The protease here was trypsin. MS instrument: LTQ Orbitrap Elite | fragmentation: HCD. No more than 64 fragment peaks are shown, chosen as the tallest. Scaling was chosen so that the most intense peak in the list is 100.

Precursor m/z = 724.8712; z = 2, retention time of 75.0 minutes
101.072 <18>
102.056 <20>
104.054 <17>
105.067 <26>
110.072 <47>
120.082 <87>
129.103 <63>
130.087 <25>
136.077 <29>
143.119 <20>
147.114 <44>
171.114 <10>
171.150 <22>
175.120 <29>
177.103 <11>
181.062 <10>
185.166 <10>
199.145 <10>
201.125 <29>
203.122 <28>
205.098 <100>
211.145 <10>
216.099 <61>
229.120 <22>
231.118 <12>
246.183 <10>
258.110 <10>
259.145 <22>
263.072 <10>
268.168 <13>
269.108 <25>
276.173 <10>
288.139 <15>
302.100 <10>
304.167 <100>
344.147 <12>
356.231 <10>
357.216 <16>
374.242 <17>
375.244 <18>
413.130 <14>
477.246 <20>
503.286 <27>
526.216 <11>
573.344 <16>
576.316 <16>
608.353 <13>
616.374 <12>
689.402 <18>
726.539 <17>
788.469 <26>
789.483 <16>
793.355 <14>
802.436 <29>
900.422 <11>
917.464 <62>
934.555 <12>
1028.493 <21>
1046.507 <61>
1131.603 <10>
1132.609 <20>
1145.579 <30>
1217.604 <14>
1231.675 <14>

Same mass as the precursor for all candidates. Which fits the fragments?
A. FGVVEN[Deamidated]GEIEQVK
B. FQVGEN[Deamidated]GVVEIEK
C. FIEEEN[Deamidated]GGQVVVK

Candidate A, FGVVEN[Deamidated]GEIEQVK. The b and y ions that match come to 11 for A, 1 for B and 2 for C.

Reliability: 0.99
Peak identities:
101.072	imm(Q)
102.056	imm(E)
120.082	imm(F)
129.103	y1-H2O
130.087	y1-NH3
147.114	y1
171.150	VV-CO internal
177.103	a2
199.145	VV internal
201.125	VE-CO internal
205.098	b2
229.120	VE internal
246.183	y2
258.110	EQ internal
276.173	a3
302.100	EN[Deamidated]G internal
304.167	b3
344.147	VEN[Deamidated] internal
356.231	y3-H2O
357.216	y3-NH3
374.242	y3
503.286	y4
616.374	y5
802.436	y7
917.464	y8
1028.493	y9-H2O
1046.507	y9
1145.579	y10